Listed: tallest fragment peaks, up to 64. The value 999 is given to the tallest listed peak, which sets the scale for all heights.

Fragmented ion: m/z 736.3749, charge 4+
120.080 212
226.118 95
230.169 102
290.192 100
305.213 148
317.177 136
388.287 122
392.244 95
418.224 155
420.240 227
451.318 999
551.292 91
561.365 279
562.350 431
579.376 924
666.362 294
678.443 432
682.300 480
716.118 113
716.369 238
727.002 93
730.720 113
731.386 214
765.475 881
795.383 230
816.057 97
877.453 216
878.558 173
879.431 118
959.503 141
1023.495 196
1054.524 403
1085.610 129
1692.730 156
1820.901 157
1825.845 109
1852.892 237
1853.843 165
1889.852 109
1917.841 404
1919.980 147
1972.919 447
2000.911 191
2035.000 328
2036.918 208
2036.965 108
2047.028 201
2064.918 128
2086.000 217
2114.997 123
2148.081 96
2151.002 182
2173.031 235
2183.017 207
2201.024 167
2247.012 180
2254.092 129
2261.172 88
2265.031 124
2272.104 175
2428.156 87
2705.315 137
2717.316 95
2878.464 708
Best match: [TMTpro]-DM[Oxidation]DLIDVNEAFAPQFLSVQK[TMTpro], carrying a calcium ion in place of two protons (+37.947 Da) at an undetermined site
Chance of being right: 90%
Protein: 3-ketoacyl-CoA thiolase, mitochondrial (Acaa2, Q8BWT1)
Position in protein: 313-332
Species: Mus musculus
Measured neutral mass: 2941.470 Da
Peak identities:
120.080 212 imm. F
226.118 95 PQ internal
230.169 102 ?
290.192 100 y2²⁺
305.213 148 tag ion
317.177 136 ?
388.287 122 ?
392.244 95 a1
418.224 155 ?
420.240 227 b1
451.318 999 y1
551.292 91 ?
561.365 279 y2-H2O
562.350 431 y2-NH3
579.376 924 y2
666.362 294 ?
678.443 432 y3
682.300 480 b3
716.118 113 ?
716.369 238 ?
727.002 93 ?
730.720 113 ?
731.386 214 b4-CH4SO
765.475 881 y4
795.383 230 b4
816.057 97 ?
877.453 216 ?
878.558 173 y5
879.431 118 ?
959.503 141 ?
1023.495 196 b6
1054.524 403 ?
1085.610 129 ?
1692.730 156 b12
1820.901 157 y13
1825.845 109 ?
1852.892 237 ?
1853.843 165 b14-CH4SO
1889.852 109 a14
1917.841 404 b14
1919.980 147 y14
1972.919 447 ?
2000.911 191 b15-CH4SO
2035.000 328 y15
2036.918 208 a15
2036.965 108 ?
2047.028 201 ?
2064.918 128 b15
2086.000 217 ?
2114.997 123 ?
2148.081 96 y16
2151.002 182 ?
2173.031 235 ?
2183.017 207 ?
2201.024 167 b17-CH4SO
2247.012 180 b17-H2O
2254.092 129 ?
2261.172 88 y17
2265.031 124 b17
2272.104 175 ?
2428.156 87 b19-CH4SO
2705.315 137 ?
2717.316 95 ?
2878.464 708 ?

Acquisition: organism=Mus musculus. Proteomic atlas of aging across eight mouse tissues (aorta, brain, heart, kidney, liver, lung, gastrocnemius muscle, abdominal skin) from male mice aged 6, 15, 24 and 30 months, with 4 biological replicates per age. Whole-tissue lysates and, for five tissues, a low-soluble protein-enriched fraction were analysed with TMT16plex labelling, so each multiplexed run combines all ages. Recorded for this sample: strain: C57BL/6J; genotype: wild type; mixed in run: ages 6, 15, 24 and 30 months. Proteolysis: trypsin. What were the spectra measured on? Orbitrap Fusion Lumos.